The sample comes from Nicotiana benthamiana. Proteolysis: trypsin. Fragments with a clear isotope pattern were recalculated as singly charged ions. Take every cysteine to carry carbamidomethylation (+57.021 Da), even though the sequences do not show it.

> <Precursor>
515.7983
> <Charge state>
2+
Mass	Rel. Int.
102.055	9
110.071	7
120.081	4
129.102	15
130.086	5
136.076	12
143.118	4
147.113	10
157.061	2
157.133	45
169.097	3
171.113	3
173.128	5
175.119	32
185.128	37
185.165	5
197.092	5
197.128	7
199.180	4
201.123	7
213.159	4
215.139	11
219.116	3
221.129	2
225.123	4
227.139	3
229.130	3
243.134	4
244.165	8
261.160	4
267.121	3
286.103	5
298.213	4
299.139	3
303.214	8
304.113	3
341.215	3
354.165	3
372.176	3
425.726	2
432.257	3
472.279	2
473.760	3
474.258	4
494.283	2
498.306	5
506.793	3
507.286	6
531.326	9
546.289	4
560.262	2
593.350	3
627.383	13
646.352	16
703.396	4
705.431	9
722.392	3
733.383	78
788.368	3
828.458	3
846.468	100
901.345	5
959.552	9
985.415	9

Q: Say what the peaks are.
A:
175.119: y1 +R
303.214: y2 +K
432.257: y3 +E
531.326: y4 +V
646.352: y5 +D
733.383: y6 +S
846.468: y7 +L
959.552: y8 +L
185.128: b2 +AL
298.213: b3 +L
828.458: y7-H2O
157.133: a2
506.793: precursor-H2O++
507.286: precursor-NH3++
173.128: int LS-CO
201.123: int LS
102.055: immonium E

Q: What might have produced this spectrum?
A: ALLSDVEKR
Certainty: 99%

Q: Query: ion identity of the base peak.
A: That peak, m/z 846.468, is y7: the last 7 residues (LSDVEKR), charge 1+.

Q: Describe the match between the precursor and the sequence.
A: The theoretical m/z is 515.7982, which gives an error of +0.2 ppm.